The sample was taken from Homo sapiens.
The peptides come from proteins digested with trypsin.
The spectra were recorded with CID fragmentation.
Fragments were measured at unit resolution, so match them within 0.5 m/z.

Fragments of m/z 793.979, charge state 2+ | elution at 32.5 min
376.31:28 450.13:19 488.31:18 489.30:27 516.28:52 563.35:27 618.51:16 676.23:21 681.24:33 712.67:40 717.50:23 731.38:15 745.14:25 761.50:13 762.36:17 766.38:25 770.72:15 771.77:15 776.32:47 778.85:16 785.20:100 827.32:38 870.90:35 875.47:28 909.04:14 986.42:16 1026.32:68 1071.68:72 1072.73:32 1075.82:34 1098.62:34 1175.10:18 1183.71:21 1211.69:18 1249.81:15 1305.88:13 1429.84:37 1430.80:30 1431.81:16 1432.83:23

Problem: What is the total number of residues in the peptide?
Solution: It has 11 residues.

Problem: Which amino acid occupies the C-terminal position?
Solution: Lysine, K.

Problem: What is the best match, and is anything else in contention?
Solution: {"(tmt)-GTQPVGSLELK(tmt)": "99%"}

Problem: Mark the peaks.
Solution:
y1+	376.31
y2+	489.30
y3+	618.51
y4+	731.38
y6+	875.47
y8+	1071.68
b3+	516.28
b9+	1098.62
b10+	1211.69
a3+	488.31
a10+	1183.71
precursor-H2O++	785.20
y8+ isotope	1072.73

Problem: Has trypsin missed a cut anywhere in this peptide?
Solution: None.

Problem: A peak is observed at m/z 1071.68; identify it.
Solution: m/z 1071.68 is labelled y8+, which refers to the last 8 residues (PVGSLELK), charge 1+.